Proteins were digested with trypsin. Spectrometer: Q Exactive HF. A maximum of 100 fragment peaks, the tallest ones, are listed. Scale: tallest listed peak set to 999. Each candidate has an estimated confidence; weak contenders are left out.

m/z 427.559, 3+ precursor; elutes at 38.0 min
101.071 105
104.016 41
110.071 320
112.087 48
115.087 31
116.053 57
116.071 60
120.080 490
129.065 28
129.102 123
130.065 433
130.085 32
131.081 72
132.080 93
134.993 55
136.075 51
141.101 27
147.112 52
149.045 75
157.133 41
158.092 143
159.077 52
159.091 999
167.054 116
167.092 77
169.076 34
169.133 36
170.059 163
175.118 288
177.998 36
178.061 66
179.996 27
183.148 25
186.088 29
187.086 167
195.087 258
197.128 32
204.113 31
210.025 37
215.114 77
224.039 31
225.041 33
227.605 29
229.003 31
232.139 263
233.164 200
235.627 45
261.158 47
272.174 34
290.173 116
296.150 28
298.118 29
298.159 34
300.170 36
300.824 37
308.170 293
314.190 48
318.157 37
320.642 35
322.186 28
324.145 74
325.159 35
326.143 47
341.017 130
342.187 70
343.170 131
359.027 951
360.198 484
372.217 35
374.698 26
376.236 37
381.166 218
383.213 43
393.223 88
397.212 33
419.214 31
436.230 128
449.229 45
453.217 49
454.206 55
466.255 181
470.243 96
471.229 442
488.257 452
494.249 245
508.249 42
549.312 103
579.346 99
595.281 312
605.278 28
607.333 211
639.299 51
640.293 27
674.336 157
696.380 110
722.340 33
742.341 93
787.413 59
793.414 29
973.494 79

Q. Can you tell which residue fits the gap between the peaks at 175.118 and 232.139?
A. A residue mass of 57.021, that of glycine (G), matches the observed gap of 57.021.

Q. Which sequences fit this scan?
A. IGHWLWQQGR
Confidence in the match: 99%

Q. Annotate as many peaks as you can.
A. 175.118 = y1 +R, 232.139 = y2 +G, 360.198 = y3 +Q, 488.257 = y4 +Q, 674.336 = y5 +W, 787.413 = y6 +L, 973.494 = y7 +W, 308.170 = b3 +IGH, 494.249 = b4 +W, 607.333 = b5 +L, 793.414 = b6 +W, 397.212 = b6^2, 158.092 = y1-NH3, 215.114 = y2-NH3, 342.187 = y3-H2O, 343.170 = y3-NH3, 470.243 = y4-H2O, 471.229 = y4-NH3, 466.255 = a4, 381.166 = int GHW, 101.071 = immonium Q, 110.071 = immonium H, 112.087 = immonium R-NH3, 159.091 = immonium W

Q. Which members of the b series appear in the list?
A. b3, b4, b5 and b6.

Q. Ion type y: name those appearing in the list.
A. y1, y2, y3, y4, y5, y6 and y7.